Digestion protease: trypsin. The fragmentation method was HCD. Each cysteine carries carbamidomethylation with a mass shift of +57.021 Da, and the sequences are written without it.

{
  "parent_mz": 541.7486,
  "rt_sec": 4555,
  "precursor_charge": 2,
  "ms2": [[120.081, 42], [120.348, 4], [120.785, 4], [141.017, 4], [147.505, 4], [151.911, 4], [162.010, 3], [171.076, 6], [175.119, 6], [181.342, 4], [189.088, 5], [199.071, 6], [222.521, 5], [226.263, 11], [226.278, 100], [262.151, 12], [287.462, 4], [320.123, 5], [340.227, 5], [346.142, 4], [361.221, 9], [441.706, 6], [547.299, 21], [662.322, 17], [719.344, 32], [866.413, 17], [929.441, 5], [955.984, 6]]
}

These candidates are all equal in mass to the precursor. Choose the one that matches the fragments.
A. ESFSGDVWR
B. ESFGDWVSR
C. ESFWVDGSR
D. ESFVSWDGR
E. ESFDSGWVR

(B)
The counts of b and y ions that match are 3 for A, 7 for B, 4 for C, 3 for D and 3 for E.

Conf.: almost certain
Annotated peaks:
y1	175.119
y2	262.151
y3	361.221
y4	547.299
y5	662.322
y6	719.344
y7	866.413
b2-H2O	199.071
b3-H2O	346.142
a2	189.088
internal FGD	320.123
imm(F)	120.081